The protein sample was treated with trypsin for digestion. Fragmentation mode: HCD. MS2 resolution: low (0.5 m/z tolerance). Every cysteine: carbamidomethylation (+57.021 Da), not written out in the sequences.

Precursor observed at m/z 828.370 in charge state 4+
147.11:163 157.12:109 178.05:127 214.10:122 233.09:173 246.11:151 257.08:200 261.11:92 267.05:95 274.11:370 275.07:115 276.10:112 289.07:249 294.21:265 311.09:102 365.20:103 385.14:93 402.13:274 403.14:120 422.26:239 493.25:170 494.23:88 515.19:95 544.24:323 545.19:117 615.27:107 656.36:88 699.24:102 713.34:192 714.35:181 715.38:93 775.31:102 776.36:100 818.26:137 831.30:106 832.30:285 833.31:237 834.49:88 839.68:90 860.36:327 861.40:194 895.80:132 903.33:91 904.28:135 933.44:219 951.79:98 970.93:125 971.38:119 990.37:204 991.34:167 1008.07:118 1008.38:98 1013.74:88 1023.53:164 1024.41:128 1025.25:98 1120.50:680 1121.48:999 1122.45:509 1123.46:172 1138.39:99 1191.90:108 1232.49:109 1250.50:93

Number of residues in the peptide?
Residues: 29.

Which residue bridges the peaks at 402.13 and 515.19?
Measured gap 113.06 versus residue mass 113.08: a match to leucine or isoleucine (L/I).

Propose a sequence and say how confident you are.
LCQLCAGKGTDKCACSNHEPYFGYAGAFK (secure)

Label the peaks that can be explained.
1120.50 (y10), 274.11 (b2), 860.36 (y8), 402.13 (b3), 294.21 (y2), 422.26 (y4), 990.37 (y17 2+), 861.40 (y8 isotope), 713.34 (y7), 493.25 (y5), 1023.53 (y9), 147.11 (y1), 246.11 (a2), 1024.41 (y9 isotope), 365.20 (y3), 775.31 (a7 or y20 3+), 515.19 (b4), 385.14 (b3-NH3), 656.36 (y6)

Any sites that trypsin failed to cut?
Number missed: 2, directly after K8 and K12.

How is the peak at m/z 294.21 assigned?
m/z 294.21 represents y2, namely the last 2 residues (FK), charge 1+.

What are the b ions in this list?
b2, b3 and b4.

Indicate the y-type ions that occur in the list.
y1, y2, y3, y4, y5, y6, y7, y8, y9, y10 and y17.